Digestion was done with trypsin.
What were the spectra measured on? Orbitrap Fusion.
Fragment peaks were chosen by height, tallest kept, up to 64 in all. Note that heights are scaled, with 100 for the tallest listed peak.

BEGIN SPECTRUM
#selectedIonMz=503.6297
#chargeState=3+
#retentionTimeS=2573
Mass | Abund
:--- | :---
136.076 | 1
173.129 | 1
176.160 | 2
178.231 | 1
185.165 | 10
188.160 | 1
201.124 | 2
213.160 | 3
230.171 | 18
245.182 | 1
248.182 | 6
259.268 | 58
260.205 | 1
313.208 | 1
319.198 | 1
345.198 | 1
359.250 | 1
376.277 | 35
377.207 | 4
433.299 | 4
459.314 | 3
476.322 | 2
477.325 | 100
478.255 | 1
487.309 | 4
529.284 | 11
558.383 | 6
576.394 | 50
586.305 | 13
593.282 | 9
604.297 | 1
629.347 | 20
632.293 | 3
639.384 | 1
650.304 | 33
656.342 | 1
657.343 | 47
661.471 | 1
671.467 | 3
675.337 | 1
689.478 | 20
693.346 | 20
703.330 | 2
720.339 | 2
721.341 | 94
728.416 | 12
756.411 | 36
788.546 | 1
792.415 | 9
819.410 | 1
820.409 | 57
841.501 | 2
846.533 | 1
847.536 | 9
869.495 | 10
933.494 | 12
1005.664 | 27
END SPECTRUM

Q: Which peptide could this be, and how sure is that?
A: [+229.1629]-M[+15.9949]TDGAVLVTK[+229.1629]
Match confidence: 0.99
Other contenders: -

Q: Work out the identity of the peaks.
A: 173.13 is internal VT-CO, 185.17 is internal VL-CO, 201.12 is internal VT, 213.16 is internal VL, 230.17 is cleaved tag, 359.25 is y1-NH3, 376.28 is y1, 377.21 is b1, 459.31 is y2-H2O, 477.33 is y2, 478.26 is b2, 529.28 is b3-CH4SO, 558.38 is y3-H2O, 576.39 is y3, 586.31 is b4-CH4SO, 593.28 is b3, 632.29 is b4-H2O, 650.30 is b4, 657.34 is b5-CH4SO, 671.47 is y4-H2O, 689.48 is y4, 693.35 is a5, 703.33 is b5-H2O, 721.34 is b5, 756.41 is b6-CH4SO, 788.55 is y5, 792.42 is a6, 820.41 is b6, 869.50 is b7-CH4SO, 933.49 is b7

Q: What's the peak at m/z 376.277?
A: m/z 376.277 is y1: the last residue (K), charge 1+.